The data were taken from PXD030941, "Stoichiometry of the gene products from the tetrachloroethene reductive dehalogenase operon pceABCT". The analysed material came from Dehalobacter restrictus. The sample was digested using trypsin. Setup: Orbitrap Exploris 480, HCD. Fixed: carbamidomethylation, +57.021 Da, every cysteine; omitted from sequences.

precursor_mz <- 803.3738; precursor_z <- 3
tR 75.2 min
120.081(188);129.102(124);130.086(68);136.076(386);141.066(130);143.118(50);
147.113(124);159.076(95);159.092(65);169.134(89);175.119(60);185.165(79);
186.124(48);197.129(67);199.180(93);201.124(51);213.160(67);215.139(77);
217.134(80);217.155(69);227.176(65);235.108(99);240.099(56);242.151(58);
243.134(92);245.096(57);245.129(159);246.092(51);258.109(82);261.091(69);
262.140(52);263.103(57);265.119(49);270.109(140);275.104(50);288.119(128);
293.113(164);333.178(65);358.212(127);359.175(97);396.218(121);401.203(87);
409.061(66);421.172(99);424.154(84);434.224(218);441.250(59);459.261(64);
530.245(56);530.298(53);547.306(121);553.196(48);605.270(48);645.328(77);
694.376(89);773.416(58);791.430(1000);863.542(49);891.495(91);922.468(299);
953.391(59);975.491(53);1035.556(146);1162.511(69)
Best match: GTELEYMEYEQLMPFLTADK
Estimated probability: 0.99
Other candidates: none found
Mods: none
Chemical formula: C108H162N22O36S2
Precursor error: +1.3 ppm
Intensity explained: 76%
Cleavages seen: 14 of 19
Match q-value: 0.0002
Neutral mass: 2407.100 Da
Residues whose order the peaks leave open: G1-T2, Y6-E8, Y9-Q11
Peaks accounted for: 147.11 y1 +K | 262.14 y2 +D | 333.18 y3 +A | 434.22 y4 +T | 547.31 y5 +L | 694.38 y6 +F | 791.43 y7 +P | 396.22 y7^2 | 922.47 y8 +M | 1035.56 y9 +L | 159.08 b2 +GT | 288.12 b3 +E | 401.20 b4 +L | 530.25 b5 +E | 953.39 b8 +YME | 129.10 y1-H2O | 130.09 y1-NH3 | 773.42 y7-H2O | 141.07 b2-H2O | 270.11 b3-H2O | 197.13 int(LT-H2O) | 215.14 int(LT) | 240.10 int(EQ-H2O) | 242.15 int(QL) | 243.13 int(EL) | 245.13 int(LM) | 258.11 int(EQ) | 261.09 int(ME) | 265.12 int(EY-CO) | 275.10 int(EY-H2O) | 293.11 int(EY) | 358.21 int(PFL) | 421.17 int(YEQ) | 424.15 int(EYM) | 459.26 int(PFLT) | 530.30 int(PFLTA) | 553.20 int(EYME) | 645.33 int(PFLTAD) | 120.08 imm F | 136.08 imm Y